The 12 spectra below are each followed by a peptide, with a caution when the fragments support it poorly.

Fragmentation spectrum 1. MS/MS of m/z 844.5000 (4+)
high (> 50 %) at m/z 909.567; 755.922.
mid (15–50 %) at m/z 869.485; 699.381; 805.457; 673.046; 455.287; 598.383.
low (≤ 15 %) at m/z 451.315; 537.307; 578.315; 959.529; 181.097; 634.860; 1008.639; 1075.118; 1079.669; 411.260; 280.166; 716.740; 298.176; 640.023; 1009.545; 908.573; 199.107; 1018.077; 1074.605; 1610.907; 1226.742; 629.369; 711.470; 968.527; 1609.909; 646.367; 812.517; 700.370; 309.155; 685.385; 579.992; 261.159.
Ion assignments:
451.315: y1
598.383: y2
711.470: y3
812.517: y4
909.567: y5
455.287: y5++
1008.639: y6
1079.669: y7
1226.742: y8
685.385: b4
578.315: b8++
634.860: b9++
699.381: b10++
755.922: b11++
1609.909: b12
805.457: b12++
869.485: b13++
968.527: b15++
1018.077: b16++
1074.605: b17++
959.529: b15-H2O++
1009.545: b16-NH3++
181.097: int(PT-H2O)
199.107: int(PT)
261.159: int(LF)
280.166: int(PTV-H2O)
298.176: int(PTV)
411.260: int(PTVL)
1610.907: b12 iso1
Candidate: (itraq8)-GVSHILEDLQ(deam)LVQPTVLFAVPTLFK(itraq8) via the M+1 peak [strong]
From protein: Long-chain acyl-CoA synthetase 3 (U5TRJ3); Protein positions: 331-355

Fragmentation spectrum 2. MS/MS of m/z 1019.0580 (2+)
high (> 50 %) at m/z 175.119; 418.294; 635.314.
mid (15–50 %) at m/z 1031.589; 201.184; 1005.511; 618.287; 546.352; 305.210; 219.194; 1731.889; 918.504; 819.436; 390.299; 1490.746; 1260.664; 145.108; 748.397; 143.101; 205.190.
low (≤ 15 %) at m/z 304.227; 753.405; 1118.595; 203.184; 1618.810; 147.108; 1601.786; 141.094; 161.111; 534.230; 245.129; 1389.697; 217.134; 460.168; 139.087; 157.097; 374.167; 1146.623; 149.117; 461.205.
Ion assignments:
175.119: y1
635.314: y5
748.397: y6
819.436: y7
918.504: y8
1031.589: y9
1146.623: y10
1260.664: y11
1389.697: y12
1490.746: y13
1618.810: y14
418.294: b1
546.352: b2
1005.511: b6
1118.595: b7
374.167: y3-NH3
618.287: y5-NH3
1601.786: y14-NH3
390.299: a1
217.134: int(PF-CO)
245.129: int(PF)
460.168: int(TEND)
461.205: int(PFTD)
305.210: cleaved tag
Candidate: (itraq8)-LQTENDIVALPFTDR via the M+1 peak [very strong]
From protein: Rhodanese domain-containing protein (PHATRDRAFT_20318, B7FZ80); Protein positions: 380-394

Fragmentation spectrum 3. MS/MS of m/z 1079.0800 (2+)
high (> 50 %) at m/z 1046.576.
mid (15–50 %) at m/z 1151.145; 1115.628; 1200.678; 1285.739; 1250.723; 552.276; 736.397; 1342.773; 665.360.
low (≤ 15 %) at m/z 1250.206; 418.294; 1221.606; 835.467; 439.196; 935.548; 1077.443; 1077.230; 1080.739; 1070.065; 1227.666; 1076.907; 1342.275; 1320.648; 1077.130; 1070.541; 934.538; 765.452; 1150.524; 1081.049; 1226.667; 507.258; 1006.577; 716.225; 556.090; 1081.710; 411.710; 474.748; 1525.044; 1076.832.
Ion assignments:
1221.606: y11
1320.648: y12
418.294: b1
765.452: b4
935.548: b6
1006.577: b7
1226.667: b9
1046.576: prec-CH4SO++
1070.065: prec-NH3++
1227.666: b9 iso1
Candidate: (itraq8)-ISM(ox)LAVAGYLAQEAGWR via the M+1 peak [strong]
From protein: Fucoxanthin-chlorophyll a-c binding protein B, chloroplastic (FCPB, Q08585); Protein positions: 73-89

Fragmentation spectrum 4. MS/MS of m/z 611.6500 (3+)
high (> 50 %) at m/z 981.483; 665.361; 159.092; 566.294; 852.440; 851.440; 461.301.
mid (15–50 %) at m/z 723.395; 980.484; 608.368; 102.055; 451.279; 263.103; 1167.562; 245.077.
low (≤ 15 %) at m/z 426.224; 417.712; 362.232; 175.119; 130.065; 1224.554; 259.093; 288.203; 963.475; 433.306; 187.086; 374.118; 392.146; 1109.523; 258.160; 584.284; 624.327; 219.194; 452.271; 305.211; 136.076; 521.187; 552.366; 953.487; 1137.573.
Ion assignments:
175.119: y1
288.203: y2
566.294: y4
665.361: y5
851.440: y6
426.224: y6++
980.484: y7
1109.523: y8
1224.554: y9
362.232: b1
461.301: b2
608.368: b3
723.395: b4
852.440: b5
981.483: b6
1167.562: b7
417.712: y6-NH3++
963.475: b6-H2O
433.306: a2
953.487: a6
245.077: int(DE)
259.093: int(EE)
263.103: int(FD)
374.118: int(DEE)
392.146: int(FDE)
521.187: int(FDEE)
102.055: Imm-E
136.076: Imm-Y
159.092: Imm-W
305.211: cleaved tag
Candidate: (itraq8)-GVFDEEWVDYLR via the M+1 peak [very strong]
From protein: Phytanoyl-CoA dioxygenase (PTTT1_LOCUS26214, A0A8J9X7G7); Protein positions: 128-139

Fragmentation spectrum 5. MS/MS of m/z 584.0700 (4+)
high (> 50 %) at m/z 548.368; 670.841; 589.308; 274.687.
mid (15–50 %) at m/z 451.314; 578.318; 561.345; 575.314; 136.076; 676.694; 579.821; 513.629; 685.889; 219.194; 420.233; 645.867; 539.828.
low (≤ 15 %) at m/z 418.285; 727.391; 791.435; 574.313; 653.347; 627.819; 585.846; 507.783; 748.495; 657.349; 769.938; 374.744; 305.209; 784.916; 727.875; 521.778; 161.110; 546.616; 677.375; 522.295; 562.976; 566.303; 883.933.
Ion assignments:
451.314: y1
548.368: y2
274.687: y2++
507.783: b7++
589.308: b8++
670.841: b9++
727.391: b10++
883.933: b13-NH3++
136.076: Imm-Y
305.209: cleaved tag
Candidate: (itraq8)-ISHVDTGYYLNSEPK(itraq8) via the M+2 peak [moderate]

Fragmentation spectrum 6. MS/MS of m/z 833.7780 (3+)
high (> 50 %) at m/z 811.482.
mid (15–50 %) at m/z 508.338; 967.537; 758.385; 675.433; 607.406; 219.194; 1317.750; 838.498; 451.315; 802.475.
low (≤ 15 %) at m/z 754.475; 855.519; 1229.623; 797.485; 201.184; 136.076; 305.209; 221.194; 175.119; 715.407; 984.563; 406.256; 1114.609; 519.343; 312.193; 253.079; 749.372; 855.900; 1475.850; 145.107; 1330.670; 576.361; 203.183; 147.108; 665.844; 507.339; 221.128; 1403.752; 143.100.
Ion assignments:
451.315: y1
508.338: y2
607.406: y3
754.475: y4
855.519: y5
984.563: y6
406.256: b1
519.343: b2
576.361: b3
675.433: b4
838.498: b5
967.537: b6
1114.609: b7
1229.623: b8
1330.670: b9
758.385: y11-NH3++
136.076: Imm-Y
305.209: cleaved tag
Candidate: (itraq8)-TLGVYEFDTNAETFVGK(itraq8) [very strong]
From protein: Iron starvation induced protein (ISIP1, B7GA90); Protein positions: 293-309

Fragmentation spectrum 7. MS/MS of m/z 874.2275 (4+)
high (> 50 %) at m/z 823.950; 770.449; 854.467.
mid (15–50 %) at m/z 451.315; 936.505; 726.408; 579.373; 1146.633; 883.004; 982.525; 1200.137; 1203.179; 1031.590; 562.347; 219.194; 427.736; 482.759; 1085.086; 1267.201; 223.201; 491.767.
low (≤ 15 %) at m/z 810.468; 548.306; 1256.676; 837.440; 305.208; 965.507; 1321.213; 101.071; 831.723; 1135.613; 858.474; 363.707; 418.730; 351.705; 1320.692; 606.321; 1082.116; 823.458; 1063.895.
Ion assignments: none made
Candidate: unidentified

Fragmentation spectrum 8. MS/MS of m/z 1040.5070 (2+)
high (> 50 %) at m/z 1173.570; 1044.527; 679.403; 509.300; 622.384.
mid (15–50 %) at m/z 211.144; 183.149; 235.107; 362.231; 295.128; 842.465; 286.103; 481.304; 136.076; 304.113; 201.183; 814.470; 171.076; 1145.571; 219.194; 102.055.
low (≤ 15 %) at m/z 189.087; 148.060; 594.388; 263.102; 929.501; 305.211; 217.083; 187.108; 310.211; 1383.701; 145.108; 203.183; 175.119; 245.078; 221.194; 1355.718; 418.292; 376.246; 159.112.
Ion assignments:
148.060: y1
295.128: y2
362.231: b1
509.300: b2
622.384: b3
679.403: b4
842.465: b5
929.501: b6
1044.527: b7
1173.570: b8
1383.701: b10
481.304: a2
594.388: a3
814.470: a5
1145.571: a8
1355.718: a10
159.112: int(VS-CO)
171.076: int(ST-H2O)
183.149: int(PL-CO)
187.108: int(VS)
189.087: int(ST)
211.144: int(PL)
217.083: int(TD)
235.107: int(DF-CO)
245.078: int(DE)
263.102: int(DF)
286.103: int(STD-H2O)
304.113: int(STD)
310.211: int(PLV)
102.055: Imm-E
136.076: Imm-Y
305.211: cleaved tag
Candidate: (itraq8)-GFLGYSDEPLVSTDFE [very strong]
From protein: Glyceraldehyde-3-phosphate dehydrogenase (GapC1, Q9M7R4); Protein positions: 311-326

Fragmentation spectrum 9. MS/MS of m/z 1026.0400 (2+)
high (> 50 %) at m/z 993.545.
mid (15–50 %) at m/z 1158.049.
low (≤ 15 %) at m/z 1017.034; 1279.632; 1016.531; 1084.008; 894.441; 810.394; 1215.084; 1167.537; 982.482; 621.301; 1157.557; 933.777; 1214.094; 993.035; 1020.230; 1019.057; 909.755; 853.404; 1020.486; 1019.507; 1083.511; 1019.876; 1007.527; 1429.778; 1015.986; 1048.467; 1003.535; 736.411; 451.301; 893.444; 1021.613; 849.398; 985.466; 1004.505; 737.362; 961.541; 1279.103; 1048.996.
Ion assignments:
621.301: y5
849.398: y7
1003.535: b6
1429.778: b10
993.545: prec-CH4SO++
1016.531: prec-H2O++
1017.034: prec-NH3++
Candidate: (itraq8)-NLENVEVVLDEIGM(ox)R via the M+1 peak [weak]

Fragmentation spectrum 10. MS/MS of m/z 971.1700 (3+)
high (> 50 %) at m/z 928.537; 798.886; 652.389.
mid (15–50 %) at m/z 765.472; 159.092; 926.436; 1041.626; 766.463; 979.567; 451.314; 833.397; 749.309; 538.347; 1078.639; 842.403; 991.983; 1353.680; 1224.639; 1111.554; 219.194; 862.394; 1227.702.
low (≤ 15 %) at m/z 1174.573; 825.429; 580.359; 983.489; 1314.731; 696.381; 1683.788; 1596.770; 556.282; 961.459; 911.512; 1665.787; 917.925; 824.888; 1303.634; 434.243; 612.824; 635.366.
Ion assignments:
451.314: y1
538.347: y2
652.389: y3
765.472: y4
928.537: y5
1041.626: y6
1227.702: y7
1314.731: y8
696.381: b3
825.429: b4
983.489: b6
1111.554: b8
1224.639: b9
1353.680: b10
1596.770: b12
1683.788: b13
635.366: y3-NH3
911.512: y5-NH3
1665.787: b13-H2O
159.092: Imm-W
Candidate: (itraq8)-EYVEGTGALENESWIYLNSK(itraq8) via the M+1 peak [very strong]
From protein: GDP-L-fucose synthase (PTTT1_LOCUS42649, A0A8J9TCS7); Protein positions: 15-34

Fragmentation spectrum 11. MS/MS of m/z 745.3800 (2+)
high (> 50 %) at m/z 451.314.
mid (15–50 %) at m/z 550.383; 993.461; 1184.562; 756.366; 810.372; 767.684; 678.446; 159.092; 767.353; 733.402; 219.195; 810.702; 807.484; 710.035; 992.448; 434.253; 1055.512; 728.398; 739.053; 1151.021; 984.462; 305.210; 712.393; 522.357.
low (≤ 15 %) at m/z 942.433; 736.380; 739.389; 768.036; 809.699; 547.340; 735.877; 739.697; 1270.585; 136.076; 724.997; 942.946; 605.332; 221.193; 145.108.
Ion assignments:
756.366: y6
942.433: y8
1055.512: y9
434.253: b1
547.340: b2
733.402: b4
735.877: prec-H2O++
736.380: prec-NH3++
136.076: Imm-Y
305.210: cleaved tag
Candidate: (itraq8)-ELADFSSYPR via the M+1 peak [weak]

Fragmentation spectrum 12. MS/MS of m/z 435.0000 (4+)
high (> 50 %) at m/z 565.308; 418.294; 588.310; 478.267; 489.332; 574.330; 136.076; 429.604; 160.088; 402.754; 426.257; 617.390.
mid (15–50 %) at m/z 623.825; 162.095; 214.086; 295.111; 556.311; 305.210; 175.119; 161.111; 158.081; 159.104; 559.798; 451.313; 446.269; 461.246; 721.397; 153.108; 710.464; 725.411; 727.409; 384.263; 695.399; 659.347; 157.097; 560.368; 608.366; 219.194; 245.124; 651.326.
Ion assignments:
175.119: y1
478.267: y6++
559.798: y7++
588.310: y8++
623.825: y9++
659.347: y10++
418.294: b1
489.332: b2
560.368: b3
617.390: b4
446.269: y6-CH4SO++
556.311: y8-CH4SO++
136.076: Imm-Y
305.210: cleaved tag
Candidate: (itraq8)-LAAGYSGGM(ox)K(itraq8)R via the M+2 peak [very strong]
From protein: ABC transporter domain-containing protein (PTTT1_LOCUS16744, A0A8J9X2W3); Protein positions: 534-544

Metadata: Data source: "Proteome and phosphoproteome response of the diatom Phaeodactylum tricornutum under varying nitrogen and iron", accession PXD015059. Sample source (organism): Phaeodactylum tricornutum. Peptides were produced with trypsin as the protease. Mass spectrometer used: LTQ Orbitrap Velos.